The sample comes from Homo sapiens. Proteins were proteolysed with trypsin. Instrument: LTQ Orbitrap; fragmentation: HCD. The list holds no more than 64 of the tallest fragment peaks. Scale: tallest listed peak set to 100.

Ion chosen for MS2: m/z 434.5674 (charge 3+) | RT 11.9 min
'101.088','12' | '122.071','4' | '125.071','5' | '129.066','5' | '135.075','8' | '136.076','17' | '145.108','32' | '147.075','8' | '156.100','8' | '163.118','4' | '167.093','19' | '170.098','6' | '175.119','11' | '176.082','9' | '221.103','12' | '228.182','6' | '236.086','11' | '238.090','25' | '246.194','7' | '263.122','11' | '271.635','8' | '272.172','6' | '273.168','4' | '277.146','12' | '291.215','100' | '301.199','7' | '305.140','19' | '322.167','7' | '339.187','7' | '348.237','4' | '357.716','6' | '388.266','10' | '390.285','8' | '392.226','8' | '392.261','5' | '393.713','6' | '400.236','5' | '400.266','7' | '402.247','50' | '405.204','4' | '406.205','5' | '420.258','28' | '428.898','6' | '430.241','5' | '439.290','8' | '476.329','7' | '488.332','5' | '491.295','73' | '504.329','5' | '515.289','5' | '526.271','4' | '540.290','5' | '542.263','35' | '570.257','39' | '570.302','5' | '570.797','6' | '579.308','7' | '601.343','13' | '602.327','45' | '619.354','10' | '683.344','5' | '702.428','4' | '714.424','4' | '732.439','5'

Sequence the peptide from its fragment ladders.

The precursor's neutral mass is 1300.680 Da, given m/z 434.5674 and charge 3+.

y ladder (C-terminus first), start = water + proton (19.018):
y1 291.215: +272.197 = K(+144.10)
y2 420.258: +129.043 = E
y3 491.295: +71.037 = A
y4 619.354: +128.059 = Q
y5 732.439: +113.085 = L/I
Subtract the last y ion from the whole peptide (MH+): 569.25 = residues not identified by this step

b ladder, starting at 1.007 for a proton, read from the N-terminus:
b1 305.140: +304.133 = C(+57.02) with the terminal +144.10
b3 570.257: +265.117 = tentatively H + Q, order unknown
b4 683.344: +113.087 = L/I

Putting the steps together: [iTRAQ4plex]-C[Carbamidomethyl][265.117]LQAEK[iTRAQ4plex]. This is not a full sequence. Each L may be isoleucine.

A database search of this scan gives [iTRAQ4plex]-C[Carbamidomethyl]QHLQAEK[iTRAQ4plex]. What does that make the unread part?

265.117: QH, 265.117 by calculation
Peptide mass: 1300.680 Da (calculated).

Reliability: 99%
Fragment matches: 291.215 y1, 420.258 y2, 491.295 y3, 619.354 y4, 732.439 y5, 305.140 b1, 570.257 b3, 683.344 b4, 406.205 b5^2, 402.247 y2-18, 601.343 y4-18, 602.327 y4-17, 714.424 y5-18, 357.716 y5-18^2, 277.146 a1, 405.204 a2, 542.263 a3, 145.108 whole tag